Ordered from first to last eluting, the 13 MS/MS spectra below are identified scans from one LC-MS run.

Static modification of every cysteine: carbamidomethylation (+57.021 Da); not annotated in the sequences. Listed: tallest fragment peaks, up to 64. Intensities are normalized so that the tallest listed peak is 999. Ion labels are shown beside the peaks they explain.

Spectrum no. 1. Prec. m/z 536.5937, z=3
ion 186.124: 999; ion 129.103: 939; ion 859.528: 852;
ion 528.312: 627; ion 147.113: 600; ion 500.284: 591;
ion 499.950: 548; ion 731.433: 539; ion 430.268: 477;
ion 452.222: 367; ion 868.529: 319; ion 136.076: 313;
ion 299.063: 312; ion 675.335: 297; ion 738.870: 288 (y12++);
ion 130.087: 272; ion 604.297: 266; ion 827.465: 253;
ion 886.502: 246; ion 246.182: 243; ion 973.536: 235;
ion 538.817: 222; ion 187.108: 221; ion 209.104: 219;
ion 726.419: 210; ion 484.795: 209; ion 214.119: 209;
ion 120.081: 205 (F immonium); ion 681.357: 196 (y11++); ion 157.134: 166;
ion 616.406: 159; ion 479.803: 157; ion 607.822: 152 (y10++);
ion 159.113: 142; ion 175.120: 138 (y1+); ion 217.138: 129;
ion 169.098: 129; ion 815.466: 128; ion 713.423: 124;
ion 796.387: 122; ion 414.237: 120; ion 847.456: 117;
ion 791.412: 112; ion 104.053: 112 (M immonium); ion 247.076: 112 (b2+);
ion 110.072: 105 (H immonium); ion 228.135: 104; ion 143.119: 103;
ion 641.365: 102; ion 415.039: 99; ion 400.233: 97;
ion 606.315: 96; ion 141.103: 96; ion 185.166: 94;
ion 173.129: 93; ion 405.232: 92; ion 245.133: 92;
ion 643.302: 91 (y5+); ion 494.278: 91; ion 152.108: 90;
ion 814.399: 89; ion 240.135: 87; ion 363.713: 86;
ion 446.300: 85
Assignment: MDFSLDKKHEMAR
Confidence: fairly confident
Mods: none
Cleavages seen: 5 of 12
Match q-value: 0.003

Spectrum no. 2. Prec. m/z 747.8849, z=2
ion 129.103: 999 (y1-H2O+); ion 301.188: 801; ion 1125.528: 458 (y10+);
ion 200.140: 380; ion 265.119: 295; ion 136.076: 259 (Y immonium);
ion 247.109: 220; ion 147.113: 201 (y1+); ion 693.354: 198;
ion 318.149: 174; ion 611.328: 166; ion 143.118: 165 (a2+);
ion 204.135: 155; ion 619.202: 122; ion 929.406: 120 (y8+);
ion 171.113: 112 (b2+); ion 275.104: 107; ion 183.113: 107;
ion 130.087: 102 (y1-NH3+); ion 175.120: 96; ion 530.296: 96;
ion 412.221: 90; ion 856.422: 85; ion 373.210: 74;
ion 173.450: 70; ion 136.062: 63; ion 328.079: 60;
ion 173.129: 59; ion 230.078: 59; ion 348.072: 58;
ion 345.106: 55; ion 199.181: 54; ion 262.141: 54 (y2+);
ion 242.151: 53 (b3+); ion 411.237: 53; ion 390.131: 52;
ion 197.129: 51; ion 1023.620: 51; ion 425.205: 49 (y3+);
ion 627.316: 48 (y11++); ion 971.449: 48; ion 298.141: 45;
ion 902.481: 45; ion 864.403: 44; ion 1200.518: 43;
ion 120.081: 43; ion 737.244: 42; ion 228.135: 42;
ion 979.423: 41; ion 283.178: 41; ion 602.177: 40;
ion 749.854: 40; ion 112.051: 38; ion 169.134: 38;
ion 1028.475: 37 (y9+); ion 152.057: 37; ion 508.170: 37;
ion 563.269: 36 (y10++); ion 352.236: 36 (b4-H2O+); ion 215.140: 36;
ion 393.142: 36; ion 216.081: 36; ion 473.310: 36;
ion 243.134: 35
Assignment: GLAKPVGSMTQYDK
Confidence: confident
Mods: none
Cleavages seen: 8 of 13
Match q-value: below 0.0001
Probably mixed in: EYDNDYYTQPGK [z=2] - 204.135 = y2+; 301.188 = y3+; 530.296 = y5+; 856.422 = y7+; 971.449 = y8+; 1200.518 = y10+

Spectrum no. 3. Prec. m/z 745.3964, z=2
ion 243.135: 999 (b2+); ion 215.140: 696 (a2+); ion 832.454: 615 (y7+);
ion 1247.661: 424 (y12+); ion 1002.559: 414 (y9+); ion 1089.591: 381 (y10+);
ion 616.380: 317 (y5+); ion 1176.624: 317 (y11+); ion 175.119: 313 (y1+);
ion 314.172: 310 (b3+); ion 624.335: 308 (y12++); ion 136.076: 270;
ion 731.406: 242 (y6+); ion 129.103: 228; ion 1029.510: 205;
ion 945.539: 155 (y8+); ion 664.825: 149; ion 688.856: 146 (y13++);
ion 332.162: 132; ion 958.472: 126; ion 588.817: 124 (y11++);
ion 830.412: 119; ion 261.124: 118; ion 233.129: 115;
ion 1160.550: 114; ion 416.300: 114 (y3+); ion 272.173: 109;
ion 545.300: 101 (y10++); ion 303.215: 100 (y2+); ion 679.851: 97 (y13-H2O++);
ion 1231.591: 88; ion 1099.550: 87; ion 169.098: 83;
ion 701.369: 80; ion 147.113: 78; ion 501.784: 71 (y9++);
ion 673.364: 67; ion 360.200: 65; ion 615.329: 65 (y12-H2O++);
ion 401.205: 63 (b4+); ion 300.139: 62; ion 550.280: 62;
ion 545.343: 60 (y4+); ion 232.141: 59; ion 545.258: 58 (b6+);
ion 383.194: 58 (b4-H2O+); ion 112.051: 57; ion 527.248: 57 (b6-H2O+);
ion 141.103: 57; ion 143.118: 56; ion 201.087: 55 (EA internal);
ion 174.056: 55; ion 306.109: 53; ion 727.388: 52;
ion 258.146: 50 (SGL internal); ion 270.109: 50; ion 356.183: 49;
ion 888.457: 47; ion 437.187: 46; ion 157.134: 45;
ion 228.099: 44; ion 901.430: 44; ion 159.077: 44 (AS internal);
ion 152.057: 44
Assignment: IEASSGLTDAEIKR
Confidence: confident
Mods: none
Cleavages seen: 13 of 13
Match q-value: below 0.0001
Probably mixed in: YPAMAQENNIQGR [z=2] - 232.141 = y2+; 261.124 = b2+; 332.162 = b3+; 360.200 = y3+; 701.369 = y6+; 830.412 = y7+; 958.472 = y8+; 1029.510 = y9+; 1160.550 = y10+; 1231.591 = y11+

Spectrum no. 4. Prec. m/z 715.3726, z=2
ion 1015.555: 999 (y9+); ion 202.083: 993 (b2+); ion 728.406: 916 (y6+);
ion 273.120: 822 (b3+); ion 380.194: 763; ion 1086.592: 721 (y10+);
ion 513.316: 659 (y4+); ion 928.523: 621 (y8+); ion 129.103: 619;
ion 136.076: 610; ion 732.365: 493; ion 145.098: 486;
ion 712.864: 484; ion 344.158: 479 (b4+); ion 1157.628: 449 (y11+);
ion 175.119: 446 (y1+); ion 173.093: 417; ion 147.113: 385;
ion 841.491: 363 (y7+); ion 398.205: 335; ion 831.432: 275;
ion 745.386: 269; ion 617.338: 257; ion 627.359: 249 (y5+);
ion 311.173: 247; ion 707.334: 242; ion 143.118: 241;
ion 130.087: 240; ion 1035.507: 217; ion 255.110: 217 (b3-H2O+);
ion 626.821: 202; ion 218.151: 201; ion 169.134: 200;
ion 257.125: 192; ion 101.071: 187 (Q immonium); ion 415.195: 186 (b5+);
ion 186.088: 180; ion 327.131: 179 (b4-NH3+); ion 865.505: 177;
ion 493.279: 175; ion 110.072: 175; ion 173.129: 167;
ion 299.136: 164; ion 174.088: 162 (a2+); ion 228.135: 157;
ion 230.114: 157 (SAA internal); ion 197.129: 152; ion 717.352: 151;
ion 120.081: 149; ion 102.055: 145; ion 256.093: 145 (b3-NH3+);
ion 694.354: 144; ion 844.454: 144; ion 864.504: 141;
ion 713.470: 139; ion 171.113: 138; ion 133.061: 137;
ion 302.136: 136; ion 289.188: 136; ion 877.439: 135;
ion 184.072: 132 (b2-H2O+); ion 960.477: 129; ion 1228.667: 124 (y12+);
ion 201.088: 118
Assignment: NSAAASSITNPQLR
Confidence: confident
Mods: none
Cleavages seen: 10 of 13
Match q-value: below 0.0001

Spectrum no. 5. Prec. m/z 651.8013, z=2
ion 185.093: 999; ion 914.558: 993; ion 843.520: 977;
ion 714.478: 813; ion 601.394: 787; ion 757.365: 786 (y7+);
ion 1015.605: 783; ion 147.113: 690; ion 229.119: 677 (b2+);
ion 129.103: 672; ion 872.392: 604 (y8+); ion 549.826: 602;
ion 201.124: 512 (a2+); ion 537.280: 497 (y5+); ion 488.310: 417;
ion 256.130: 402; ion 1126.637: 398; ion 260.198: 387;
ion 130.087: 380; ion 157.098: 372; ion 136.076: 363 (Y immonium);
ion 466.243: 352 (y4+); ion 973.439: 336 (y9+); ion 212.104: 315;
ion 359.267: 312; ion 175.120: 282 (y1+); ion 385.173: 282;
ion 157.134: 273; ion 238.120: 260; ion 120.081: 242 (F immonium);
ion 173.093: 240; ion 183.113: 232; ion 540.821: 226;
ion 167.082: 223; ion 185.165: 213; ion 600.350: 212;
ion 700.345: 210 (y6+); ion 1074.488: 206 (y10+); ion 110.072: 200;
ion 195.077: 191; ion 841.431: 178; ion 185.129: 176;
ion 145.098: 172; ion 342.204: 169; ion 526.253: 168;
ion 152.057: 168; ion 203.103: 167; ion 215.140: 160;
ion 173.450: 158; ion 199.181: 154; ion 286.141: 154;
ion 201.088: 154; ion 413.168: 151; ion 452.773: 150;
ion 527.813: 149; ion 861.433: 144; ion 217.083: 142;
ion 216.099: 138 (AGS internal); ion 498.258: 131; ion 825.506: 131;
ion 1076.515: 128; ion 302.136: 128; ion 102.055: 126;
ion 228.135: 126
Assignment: LDTTDGYAGSFR
Confidence: confident
Mods: none
Cleavages seen: 8 of 11
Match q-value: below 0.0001

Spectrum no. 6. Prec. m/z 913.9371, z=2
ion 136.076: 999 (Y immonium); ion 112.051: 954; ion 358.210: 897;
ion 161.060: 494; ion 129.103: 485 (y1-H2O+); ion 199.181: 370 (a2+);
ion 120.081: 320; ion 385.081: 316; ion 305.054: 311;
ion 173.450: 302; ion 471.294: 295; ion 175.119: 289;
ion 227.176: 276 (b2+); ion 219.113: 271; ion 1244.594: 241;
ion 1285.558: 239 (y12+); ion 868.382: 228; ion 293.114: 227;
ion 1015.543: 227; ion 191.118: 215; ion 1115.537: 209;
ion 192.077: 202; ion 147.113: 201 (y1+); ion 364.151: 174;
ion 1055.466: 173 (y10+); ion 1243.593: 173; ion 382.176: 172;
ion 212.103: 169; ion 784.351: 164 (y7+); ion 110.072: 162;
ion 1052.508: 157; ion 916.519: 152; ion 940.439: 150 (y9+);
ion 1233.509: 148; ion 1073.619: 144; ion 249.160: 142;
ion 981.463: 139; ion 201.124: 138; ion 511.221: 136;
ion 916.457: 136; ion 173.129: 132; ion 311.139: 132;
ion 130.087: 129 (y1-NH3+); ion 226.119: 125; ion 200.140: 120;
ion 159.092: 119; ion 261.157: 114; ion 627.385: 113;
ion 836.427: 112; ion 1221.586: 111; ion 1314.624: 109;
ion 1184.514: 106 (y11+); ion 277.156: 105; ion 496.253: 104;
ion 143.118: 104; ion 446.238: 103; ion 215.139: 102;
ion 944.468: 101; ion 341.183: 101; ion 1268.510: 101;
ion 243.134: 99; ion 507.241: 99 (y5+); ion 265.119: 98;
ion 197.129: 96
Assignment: ILESVTEDGVNYGSESK
Confidence: confident
Mods: none
Cleavages seen: 8 of 16
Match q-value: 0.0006

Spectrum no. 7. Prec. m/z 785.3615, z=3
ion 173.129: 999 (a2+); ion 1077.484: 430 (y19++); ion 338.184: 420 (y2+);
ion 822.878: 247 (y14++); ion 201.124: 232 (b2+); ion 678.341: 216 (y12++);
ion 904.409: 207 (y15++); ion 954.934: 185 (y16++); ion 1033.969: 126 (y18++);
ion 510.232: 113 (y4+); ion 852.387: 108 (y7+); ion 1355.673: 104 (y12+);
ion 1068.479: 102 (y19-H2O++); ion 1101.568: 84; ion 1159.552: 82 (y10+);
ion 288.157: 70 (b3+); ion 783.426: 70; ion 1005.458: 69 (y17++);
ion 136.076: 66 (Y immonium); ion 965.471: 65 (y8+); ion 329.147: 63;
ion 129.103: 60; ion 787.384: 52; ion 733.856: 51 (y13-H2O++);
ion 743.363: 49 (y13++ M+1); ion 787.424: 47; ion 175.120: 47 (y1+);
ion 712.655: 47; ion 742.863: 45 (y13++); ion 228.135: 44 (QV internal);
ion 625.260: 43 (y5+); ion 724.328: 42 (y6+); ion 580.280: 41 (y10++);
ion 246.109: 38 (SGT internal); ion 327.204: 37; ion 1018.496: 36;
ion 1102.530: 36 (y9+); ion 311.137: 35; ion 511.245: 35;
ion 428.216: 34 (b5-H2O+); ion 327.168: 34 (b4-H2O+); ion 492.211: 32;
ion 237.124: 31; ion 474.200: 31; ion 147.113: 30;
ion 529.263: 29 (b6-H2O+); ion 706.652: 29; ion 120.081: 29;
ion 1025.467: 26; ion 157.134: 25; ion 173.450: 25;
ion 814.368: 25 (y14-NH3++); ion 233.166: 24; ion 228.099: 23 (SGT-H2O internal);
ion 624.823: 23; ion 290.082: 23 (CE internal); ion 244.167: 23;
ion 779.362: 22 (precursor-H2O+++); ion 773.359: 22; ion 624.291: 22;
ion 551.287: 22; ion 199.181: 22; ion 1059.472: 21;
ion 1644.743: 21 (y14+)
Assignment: SISGTTYCEPVGHIQVDGDYR
Confidence: confident
Mods: only the fixed ones
Cleavages seen: 17 of 20
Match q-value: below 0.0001

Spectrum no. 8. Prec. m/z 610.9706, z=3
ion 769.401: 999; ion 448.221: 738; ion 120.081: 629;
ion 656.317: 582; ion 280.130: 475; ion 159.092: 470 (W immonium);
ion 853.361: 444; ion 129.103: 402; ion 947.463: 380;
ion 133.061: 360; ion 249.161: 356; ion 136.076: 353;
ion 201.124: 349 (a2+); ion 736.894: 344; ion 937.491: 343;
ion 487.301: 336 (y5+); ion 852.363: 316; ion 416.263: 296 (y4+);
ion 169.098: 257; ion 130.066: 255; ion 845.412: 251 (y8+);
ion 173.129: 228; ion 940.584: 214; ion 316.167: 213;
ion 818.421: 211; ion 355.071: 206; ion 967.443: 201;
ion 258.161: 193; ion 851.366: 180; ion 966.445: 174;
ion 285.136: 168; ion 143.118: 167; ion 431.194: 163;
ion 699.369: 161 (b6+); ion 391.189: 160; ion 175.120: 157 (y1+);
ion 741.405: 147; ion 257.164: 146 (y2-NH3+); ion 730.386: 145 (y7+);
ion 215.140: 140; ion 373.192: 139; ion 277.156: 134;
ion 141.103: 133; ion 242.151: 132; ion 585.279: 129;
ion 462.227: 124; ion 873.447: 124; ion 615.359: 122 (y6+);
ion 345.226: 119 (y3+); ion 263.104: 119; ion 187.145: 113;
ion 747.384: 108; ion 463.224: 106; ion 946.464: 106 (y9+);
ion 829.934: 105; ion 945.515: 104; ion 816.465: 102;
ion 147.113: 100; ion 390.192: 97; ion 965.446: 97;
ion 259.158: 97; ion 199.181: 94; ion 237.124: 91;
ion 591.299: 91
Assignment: DIKVQDWTDDQAAAVR
Confidence: confident
Mods: none
Cleavages seen: 9 of 15
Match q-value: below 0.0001

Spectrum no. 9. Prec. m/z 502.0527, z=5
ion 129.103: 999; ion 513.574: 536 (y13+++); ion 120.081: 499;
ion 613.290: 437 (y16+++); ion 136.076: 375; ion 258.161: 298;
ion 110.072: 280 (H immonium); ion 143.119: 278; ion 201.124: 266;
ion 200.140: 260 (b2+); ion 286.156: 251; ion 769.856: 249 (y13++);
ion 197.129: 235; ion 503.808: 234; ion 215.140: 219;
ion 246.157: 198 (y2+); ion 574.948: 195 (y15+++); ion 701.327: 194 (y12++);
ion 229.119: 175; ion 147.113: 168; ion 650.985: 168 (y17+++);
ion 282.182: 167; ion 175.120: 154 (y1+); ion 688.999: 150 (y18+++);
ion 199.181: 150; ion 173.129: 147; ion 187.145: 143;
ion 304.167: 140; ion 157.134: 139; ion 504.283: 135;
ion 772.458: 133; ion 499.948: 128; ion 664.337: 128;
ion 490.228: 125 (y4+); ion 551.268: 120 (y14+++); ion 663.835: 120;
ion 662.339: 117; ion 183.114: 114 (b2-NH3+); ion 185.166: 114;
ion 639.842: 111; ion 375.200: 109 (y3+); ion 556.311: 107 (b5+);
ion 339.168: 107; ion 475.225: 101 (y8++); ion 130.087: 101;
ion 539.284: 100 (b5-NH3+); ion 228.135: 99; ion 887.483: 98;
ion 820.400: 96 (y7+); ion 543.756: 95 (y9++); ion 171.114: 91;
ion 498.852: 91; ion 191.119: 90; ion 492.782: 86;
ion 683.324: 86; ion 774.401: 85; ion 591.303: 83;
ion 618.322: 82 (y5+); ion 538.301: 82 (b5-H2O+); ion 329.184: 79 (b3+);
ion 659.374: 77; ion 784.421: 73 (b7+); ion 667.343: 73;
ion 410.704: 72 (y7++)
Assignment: AKELNLDAIHDTVHEMAKDEAR
Confidence: confident
Mods: none
Cleavages seen: 17 of 21
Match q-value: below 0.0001

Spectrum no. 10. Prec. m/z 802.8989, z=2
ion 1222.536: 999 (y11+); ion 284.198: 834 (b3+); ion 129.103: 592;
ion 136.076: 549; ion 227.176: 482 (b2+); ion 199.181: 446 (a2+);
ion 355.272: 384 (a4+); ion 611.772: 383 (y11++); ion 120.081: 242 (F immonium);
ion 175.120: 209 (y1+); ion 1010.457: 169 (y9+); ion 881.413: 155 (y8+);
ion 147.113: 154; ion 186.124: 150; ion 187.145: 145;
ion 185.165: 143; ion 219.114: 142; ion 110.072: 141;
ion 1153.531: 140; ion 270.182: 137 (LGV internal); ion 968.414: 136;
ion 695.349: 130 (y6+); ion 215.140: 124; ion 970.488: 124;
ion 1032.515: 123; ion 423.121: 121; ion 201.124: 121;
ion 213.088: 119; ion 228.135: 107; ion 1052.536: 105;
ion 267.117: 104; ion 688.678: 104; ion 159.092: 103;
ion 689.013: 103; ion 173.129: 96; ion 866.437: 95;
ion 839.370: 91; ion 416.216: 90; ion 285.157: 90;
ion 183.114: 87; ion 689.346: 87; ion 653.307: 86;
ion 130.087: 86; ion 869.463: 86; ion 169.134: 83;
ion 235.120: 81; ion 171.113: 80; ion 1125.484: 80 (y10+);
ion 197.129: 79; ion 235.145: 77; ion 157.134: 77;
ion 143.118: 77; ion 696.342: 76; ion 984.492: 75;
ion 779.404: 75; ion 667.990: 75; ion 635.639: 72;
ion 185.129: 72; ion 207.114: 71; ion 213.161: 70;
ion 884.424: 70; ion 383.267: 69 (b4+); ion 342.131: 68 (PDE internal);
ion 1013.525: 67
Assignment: LLGVPDEGEFSGQTR
Confidence: confident
Mods: none
Cleavages seen: 8 of 14
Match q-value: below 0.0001

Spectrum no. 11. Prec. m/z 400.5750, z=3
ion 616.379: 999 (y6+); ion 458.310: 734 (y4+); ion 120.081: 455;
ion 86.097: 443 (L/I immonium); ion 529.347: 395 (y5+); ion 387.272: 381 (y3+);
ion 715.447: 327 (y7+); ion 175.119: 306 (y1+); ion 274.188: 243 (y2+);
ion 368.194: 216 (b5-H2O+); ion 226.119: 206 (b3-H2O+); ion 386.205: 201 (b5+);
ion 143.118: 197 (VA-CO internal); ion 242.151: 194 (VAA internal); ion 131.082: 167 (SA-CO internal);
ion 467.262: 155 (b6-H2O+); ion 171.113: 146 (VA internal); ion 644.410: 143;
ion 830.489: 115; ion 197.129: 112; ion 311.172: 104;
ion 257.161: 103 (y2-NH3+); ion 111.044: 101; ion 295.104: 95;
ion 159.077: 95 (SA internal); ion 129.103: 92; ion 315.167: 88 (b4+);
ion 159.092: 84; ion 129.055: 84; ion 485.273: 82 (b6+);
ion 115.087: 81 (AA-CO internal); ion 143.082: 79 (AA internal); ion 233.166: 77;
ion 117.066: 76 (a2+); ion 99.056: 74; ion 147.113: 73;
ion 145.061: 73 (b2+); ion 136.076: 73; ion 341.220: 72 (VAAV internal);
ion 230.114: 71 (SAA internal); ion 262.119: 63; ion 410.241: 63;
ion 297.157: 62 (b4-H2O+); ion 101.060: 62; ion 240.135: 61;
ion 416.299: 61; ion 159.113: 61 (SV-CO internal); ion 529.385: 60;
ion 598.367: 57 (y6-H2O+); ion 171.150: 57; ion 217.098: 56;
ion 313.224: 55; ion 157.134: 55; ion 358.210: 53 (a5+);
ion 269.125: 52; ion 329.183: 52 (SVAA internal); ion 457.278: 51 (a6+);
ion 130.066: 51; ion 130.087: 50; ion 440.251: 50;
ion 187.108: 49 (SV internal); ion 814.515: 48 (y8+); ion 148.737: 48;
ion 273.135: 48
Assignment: GSVAAVVSAALVR
Confidence: confident
Mods: none
Cleavages seen: 10 of 12
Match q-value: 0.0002

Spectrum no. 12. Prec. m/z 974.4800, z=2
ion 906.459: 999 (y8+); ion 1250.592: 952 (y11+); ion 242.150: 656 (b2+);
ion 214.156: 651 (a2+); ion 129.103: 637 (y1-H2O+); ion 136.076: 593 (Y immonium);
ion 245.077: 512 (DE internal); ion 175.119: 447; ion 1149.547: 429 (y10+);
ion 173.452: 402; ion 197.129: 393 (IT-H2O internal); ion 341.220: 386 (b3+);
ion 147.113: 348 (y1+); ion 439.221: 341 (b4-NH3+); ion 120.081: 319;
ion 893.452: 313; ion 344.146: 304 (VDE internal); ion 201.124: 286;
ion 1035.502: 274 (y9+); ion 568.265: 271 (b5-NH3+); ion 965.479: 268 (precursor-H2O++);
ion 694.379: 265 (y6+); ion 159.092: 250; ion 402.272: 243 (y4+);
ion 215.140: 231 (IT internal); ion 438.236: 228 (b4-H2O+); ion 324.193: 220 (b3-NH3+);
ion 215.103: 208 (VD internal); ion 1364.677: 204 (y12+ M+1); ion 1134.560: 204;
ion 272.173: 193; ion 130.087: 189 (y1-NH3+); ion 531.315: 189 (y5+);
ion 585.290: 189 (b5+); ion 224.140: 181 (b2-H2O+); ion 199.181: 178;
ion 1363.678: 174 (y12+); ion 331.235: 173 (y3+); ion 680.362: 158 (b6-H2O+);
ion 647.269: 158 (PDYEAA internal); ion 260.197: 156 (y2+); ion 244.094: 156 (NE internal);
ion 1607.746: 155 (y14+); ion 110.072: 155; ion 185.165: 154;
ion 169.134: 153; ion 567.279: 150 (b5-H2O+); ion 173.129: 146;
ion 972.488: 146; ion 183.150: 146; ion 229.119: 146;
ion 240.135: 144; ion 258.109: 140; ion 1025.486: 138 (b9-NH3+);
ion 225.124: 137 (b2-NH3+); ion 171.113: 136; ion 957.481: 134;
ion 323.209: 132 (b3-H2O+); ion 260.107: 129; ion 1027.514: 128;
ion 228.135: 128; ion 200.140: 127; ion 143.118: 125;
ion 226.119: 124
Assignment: QLVDEITNEPDYEAALK
Confidence: confident
Mods: none
Cleavages seen: 13 of 16
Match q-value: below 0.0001

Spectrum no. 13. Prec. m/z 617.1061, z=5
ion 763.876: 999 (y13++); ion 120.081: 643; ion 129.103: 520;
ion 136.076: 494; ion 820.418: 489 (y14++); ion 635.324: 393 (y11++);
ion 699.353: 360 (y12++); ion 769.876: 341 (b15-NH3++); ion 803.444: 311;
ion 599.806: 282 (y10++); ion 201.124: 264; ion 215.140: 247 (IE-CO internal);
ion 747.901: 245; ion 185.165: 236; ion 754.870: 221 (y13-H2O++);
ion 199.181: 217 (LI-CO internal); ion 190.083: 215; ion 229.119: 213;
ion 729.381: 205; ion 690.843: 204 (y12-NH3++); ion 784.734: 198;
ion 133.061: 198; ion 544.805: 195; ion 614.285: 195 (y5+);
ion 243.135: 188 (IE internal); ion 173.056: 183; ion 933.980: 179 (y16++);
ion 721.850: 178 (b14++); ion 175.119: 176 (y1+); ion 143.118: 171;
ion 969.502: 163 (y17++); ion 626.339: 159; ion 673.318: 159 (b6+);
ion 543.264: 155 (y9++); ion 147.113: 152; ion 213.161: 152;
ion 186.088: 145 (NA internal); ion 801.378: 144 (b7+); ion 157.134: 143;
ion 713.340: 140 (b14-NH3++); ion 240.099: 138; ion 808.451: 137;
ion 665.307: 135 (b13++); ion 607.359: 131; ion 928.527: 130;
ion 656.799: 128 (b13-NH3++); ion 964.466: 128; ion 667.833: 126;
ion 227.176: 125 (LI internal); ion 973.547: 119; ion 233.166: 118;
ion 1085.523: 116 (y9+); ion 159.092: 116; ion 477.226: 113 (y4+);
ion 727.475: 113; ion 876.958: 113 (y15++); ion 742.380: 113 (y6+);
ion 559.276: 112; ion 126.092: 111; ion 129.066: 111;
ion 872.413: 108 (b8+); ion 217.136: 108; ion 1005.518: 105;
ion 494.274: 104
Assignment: TKENAEQANSAANLIEQAIEDVKHGNMR
Confidence: confident
Mods: none
Cleavages seen: 16 of 27
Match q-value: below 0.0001

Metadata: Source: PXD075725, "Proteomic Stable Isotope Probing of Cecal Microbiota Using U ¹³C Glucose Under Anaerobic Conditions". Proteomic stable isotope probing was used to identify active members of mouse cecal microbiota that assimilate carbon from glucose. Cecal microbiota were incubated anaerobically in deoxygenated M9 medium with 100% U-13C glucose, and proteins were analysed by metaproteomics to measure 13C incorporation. Proteins extracted from anaerobic cultures, FASP trypsin digestion (30 kDa filters), desalted; 1 µg peptides on XSelect CSH C18 nanoLC, 90 min gradient, Orbitrap Fusion DDA, HCD MS2 at 30,000 resolution, 5 m/z isolation window. Experimental condition: organism: mouse cecal microbiota; treatment: 100% U-13C glucose labelling; medium: deoxygenated M9 medium with 0.3 g/L sodium thioglycolate; setting: anaerobic incubation. Proteins were proteolysed with trypsin. These are HCD spectra acquired on Orbitrap Fusion Lumos.